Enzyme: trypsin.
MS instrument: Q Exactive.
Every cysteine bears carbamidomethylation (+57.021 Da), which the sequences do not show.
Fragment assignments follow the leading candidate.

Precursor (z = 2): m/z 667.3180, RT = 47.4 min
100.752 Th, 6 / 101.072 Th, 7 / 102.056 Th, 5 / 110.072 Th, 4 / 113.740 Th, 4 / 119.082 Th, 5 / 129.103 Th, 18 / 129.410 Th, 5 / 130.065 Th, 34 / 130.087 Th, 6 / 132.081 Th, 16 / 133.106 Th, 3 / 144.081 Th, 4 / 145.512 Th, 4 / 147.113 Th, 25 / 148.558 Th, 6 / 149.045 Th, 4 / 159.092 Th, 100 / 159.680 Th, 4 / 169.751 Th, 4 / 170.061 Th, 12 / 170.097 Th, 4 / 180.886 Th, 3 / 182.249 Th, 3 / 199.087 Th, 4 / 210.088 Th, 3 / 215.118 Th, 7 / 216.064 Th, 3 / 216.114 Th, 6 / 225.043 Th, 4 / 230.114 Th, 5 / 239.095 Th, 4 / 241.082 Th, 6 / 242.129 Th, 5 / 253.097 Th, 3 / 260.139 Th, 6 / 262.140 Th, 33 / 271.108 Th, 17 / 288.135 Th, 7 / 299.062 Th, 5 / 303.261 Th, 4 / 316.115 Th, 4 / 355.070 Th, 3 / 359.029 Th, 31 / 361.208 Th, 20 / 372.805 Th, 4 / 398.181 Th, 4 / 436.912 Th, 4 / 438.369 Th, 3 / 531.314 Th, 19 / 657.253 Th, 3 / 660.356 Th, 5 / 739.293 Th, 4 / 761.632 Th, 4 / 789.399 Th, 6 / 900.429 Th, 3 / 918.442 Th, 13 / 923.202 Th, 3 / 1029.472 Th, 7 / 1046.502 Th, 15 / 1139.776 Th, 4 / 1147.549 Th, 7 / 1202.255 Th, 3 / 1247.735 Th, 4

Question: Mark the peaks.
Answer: 147.113 = y1+, 262.140 = y2+, 361.208 = y3+, 531.314 = y5+, 660.356 = y6+, 789.399 = y7+, 918.442 = y8+, 1046.502 = y9+, 1147.549 = y10+, 288.135 = b2+, 129.103 = y1-H2O+, 130.087 = y1-NH3+, 900.429 = y8-H2O+, 1029.472 = y9-NH3+, 398.181 = b3-H2O+, 657.253 = b5-NH3+, 260.139 = a2+, 230.114 = internal-TQ, 316.115 = internal-EEG, 101.072 = imm Q, 102.056 = imm E, 159.092 = imm W

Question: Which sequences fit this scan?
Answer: WTQEEEGIVDK
ID confidence: very high

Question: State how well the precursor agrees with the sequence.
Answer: That is an error of +1.3 ppm, since the calculated m/z is 667.3172.